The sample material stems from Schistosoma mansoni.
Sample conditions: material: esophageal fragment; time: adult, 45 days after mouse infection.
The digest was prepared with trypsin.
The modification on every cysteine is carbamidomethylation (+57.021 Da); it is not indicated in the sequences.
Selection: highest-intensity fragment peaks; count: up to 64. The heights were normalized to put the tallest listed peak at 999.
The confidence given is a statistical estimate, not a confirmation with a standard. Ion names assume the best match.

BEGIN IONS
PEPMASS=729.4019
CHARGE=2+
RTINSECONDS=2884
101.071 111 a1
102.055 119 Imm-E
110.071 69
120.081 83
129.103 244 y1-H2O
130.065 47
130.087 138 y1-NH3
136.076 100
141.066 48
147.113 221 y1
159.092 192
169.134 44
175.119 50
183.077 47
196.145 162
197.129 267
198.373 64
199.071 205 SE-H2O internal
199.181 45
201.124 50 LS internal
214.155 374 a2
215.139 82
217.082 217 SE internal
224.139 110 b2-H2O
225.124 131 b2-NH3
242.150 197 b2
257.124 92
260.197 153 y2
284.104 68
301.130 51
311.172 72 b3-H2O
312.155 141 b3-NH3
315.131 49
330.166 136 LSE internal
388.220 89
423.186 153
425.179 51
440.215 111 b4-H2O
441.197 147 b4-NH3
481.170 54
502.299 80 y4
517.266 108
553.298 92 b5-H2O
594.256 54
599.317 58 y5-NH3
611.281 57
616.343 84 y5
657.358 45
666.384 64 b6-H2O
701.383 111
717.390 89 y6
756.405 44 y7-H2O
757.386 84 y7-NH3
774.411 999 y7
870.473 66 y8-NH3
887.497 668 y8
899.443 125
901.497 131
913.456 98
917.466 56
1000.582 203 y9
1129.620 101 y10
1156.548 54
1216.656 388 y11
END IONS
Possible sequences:
  QLSELLGTNNQLK [confident, 99%]
Mods: none
Molecular formula: C62H108N18O22
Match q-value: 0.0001
Protein's organism: Schistosoma mansoni
Likely interfering peptide: EAGAGGLSIAIEGPSK [z=2] - y4 388.220, y5 517.266, y7 701.383, y9 901.497